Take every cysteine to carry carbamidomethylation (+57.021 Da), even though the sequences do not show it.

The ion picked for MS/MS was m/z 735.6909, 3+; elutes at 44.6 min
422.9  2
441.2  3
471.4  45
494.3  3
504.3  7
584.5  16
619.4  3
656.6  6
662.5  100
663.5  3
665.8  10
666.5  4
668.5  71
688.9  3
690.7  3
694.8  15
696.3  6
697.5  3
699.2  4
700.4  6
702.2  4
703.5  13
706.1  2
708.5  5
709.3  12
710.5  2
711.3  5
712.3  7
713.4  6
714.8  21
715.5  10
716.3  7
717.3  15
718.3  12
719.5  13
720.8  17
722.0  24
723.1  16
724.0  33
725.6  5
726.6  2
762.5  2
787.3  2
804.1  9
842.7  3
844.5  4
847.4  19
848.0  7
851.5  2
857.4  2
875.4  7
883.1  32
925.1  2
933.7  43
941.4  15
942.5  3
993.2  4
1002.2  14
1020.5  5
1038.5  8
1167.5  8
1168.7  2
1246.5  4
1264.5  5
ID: TTHTASYIYPEPPKDNNTR
Match probability: 0.99
Mods: none
Backbone bonds with an ion: 11 of 18
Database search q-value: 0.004
Protein: 25S rRNA (cytosine(2278)-C(5))-methyltransferase (RCM1, P53972)
Species: Saccharomyces cerevisiae
Order not shown by the fragments: A5-S6, P10-E11, P13-K14, N16-R19
Assigned peaks:
ion	m/z
b4	441.2
y8++	471.4
b5-H2O	494.3
y4	504.3
y10++	584.5
y5	619.4
y11++	665.8
y17+++	668.5
b13-H2O++	720.8
b7	762.5
y13++	804.1
y7	844.5
y14++ or a8	847.4
b15++	851.5
b8-H2O	857.4
b8	875.4
y15++	883.1
y16++	933.7
y8	941.4
y8 isotope	942.5
y17++	1002.2
b9	1038.5
y10	1167.5
b11-H2O	1246.5
b11	1264.5

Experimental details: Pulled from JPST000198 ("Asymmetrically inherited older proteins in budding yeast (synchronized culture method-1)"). Sample organism: Saccharomyces cerevisiae. The study looks for older proteins that are asymmetrically kept by budding yeast mother cells during division. Cells were synchronized in G1 with alpha-factor mating pheromone, then grown through one cycle while newly made proteins were labelled with a stable isotope amino acid. Mother and daughter cells were then separated and analysed in three datasets, each split into fractions. Sample conditions: material: daughter cells; treatment: alpha-factor synchronization; time: one cell cycle after G1 release; fraction: fraction 14. The protein sample was treated with trypsin for digestion. Data acquired on LTQ Orbitrap. Fragments were measured at unit resolution, so match them within 0.5 m/z.